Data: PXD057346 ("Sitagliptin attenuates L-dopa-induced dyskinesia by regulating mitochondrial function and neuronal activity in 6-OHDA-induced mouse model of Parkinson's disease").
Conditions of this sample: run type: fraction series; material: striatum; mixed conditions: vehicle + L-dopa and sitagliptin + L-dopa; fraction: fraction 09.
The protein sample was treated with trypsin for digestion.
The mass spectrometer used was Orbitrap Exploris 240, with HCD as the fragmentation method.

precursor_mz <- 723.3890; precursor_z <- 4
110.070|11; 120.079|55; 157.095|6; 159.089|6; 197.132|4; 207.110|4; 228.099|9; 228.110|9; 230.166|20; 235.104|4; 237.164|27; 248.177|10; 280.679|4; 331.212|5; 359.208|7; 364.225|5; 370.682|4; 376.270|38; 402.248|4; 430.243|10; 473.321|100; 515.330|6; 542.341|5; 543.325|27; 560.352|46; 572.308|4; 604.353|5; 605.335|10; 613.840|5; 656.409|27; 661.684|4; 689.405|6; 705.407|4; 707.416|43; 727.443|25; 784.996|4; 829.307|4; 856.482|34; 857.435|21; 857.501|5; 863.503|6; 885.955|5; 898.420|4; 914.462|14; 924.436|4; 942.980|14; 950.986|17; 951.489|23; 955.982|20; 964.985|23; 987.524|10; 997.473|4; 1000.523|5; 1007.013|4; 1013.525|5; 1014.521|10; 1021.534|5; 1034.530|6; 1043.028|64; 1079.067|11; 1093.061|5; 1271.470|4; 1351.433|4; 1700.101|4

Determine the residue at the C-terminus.
Lysine (K).

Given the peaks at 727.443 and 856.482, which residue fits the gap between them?
The gap is 129.039, which matches glutamate (E), residue mass 129.043.

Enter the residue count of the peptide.
It has 24 residues.

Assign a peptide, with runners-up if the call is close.
[+229.1629]-EALLAEMGVAVREDGGTVGVFSPK[+229.1629] [almost certain]

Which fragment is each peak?
120.079 -> immonium F | 157.095 -> int GV | 207.110 -> int FS-CO | 230.166 -> cleaved tag | 235.104 -> int FS | 237.164 -> y2 2+ | 280.679 -> y3 2+ | 331.212 -> a1 | 359.208 -> b1 | 376.270 -> y1 | 402.248 -> a2 | 430.243 -> b2 | 473.321 -> y2 | 515.330 -> a3 | 542.341 -> y3-H2O | 543.325 -> b3 | 560.352 -> y3 | 656.409 -> b4 | 689.405 -> y4-H2O | 707.416 -> y4 | 727.443 -> b5 | 856.482 -> b6 | 857.435 -> b14 2+ | 863.503 -> y6 | 885.955 -> b15 2+ | 914.462 -> b16 2+ | 955.982 -> b17-H2O 2+ | 964.985 -> b17 2+ | 987.524 -> b7 | 1014.521 -> b18 2+ | 1043.028 -> b19 2+

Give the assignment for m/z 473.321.
The ion y2 accounts for m/z 473.321: the last 2 residues (PK), charge 1+.

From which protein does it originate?
Kinesin-like protein KIF1C (Kif1c, O35071), residues 473 to 496.